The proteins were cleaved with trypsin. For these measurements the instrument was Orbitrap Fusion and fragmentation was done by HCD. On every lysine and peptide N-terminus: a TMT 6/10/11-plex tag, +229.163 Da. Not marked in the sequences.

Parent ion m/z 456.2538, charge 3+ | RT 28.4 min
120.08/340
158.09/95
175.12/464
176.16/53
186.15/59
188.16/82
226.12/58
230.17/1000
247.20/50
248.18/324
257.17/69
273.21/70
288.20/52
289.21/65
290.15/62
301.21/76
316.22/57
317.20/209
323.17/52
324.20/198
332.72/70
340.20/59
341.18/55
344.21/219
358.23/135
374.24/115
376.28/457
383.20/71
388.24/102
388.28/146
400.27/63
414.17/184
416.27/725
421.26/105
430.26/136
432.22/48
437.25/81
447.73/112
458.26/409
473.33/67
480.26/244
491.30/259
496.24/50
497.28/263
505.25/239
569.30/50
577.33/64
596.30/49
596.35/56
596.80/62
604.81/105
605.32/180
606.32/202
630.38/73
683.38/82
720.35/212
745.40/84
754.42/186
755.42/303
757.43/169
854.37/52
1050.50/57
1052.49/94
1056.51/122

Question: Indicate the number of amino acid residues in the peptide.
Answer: A total of 7 residues.

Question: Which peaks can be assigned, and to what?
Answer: 376.28 is y1, 491.30 is y2, 324.20 is y3++, 344.21 is b1, 458.26 is b2, 720.35 is b4, 496.24 is b6++, 630.38 is y3-NH3, 745.40 is y4-NH3, 316.22 is a1, 430.26 is a2, 577.33 is a3, 120.08 is imm(F), 230.17 is whole tag

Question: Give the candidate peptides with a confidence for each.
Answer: NNFDRDK - confident